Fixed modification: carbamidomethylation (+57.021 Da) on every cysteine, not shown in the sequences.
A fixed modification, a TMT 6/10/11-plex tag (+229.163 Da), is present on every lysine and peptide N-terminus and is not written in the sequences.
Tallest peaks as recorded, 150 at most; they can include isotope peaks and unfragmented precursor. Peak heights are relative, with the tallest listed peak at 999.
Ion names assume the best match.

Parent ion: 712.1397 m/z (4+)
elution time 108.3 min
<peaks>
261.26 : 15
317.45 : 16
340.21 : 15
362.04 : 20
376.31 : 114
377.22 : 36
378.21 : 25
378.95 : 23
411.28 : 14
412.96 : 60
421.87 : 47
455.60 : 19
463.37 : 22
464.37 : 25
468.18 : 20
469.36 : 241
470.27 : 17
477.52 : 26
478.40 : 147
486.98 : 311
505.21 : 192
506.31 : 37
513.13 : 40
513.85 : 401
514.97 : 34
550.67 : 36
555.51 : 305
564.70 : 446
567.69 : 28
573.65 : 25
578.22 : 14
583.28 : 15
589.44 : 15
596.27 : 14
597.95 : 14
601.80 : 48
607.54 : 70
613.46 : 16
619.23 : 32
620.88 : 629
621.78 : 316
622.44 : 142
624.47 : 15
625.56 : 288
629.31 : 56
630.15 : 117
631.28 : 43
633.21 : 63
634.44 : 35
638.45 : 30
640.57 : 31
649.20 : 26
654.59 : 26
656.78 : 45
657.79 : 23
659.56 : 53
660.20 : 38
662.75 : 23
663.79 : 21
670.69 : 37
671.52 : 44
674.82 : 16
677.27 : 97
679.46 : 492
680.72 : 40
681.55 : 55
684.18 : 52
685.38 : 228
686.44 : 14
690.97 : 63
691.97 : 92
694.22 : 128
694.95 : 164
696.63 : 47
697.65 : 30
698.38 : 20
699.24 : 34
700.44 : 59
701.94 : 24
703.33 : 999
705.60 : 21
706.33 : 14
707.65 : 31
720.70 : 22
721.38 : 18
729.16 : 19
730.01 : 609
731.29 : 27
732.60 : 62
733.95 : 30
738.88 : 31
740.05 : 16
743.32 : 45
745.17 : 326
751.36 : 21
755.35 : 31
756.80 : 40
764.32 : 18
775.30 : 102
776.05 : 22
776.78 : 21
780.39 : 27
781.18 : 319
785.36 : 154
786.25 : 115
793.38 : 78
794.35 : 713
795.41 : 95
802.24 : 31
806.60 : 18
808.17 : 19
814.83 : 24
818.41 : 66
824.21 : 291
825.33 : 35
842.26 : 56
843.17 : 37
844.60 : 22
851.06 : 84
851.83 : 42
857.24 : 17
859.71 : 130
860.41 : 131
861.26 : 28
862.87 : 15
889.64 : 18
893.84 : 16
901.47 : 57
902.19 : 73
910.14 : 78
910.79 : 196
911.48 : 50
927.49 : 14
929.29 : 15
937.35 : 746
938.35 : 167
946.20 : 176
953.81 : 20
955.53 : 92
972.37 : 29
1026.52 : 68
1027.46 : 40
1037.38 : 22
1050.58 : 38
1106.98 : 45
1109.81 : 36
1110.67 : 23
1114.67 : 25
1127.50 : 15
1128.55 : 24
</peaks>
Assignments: y1 376.31; y2 505.21; y9++ 679.46; y10++ 730.01; y11++ 794.35; y12++ 860.41; y13++ 910.79; y14++ 946.20; b10++ 630.15; b11++ 694.22; b12++ 745.17; y11-H2O++ 785.36; b10-H2O++ 620.88; b11-H2O++ 685.38; y6++ or y10+++ 486.98; b7 or y6-NH3 955.53; y1 isotope 377.22; y2 isotope 506.31
Peptide call: GLLIESLATMETDNRPELQEK
Conf.: 0.99
Share of listed intensity explained: 34% | Bond coverage: 8 of 20 | Protein match: Proteasome adapter and scaffold protein ECM29 (Ecpas, Q6PDI5) | Precursor neutral mass: 2844.530 Da | Residues the ladder does not order: G1-L7, D13-Q19

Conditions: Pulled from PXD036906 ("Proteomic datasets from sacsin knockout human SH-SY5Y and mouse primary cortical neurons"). The sample under study is from Mus musculus. The protease used was trypsin. Acquired with CID fragmentation. Fragment tolerance: 0.5 m/z.